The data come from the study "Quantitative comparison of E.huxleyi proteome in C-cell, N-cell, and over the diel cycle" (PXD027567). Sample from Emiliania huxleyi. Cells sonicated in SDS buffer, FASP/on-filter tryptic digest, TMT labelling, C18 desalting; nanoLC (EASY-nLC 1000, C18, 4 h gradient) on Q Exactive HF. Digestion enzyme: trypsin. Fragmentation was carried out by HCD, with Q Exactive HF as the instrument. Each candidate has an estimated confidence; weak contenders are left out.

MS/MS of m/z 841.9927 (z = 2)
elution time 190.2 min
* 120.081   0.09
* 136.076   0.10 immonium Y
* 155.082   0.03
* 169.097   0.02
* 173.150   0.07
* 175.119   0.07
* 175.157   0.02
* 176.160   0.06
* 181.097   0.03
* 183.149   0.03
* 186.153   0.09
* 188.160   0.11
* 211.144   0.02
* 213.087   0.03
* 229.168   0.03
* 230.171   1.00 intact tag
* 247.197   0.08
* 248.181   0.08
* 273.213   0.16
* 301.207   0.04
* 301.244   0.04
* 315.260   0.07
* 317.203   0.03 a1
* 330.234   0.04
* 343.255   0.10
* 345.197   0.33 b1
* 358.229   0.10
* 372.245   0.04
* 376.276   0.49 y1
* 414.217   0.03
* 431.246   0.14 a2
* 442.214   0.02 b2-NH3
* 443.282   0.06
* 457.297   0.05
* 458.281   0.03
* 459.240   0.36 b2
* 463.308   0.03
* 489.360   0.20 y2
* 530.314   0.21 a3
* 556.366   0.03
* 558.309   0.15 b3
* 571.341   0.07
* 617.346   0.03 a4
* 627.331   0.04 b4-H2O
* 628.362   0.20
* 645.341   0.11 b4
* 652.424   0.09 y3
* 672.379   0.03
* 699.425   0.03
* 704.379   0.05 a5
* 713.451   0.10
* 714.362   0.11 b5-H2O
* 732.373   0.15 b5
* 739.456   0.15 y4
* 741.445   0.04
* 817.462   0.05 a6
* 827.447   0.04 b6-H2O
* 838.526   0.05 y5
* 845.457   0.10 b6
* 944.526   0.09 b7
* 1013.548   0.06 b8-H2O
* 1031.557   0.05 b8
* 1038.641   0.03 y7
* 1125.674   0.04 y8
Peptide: [TMT6plex]-DNVSSLVSYLK[TMT6plex] [very strong]
Precursor error: +3.1 ppm
Backbone bonds with an ion: 10 of 10
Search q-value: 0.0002
Observed mass: 1681.971 Da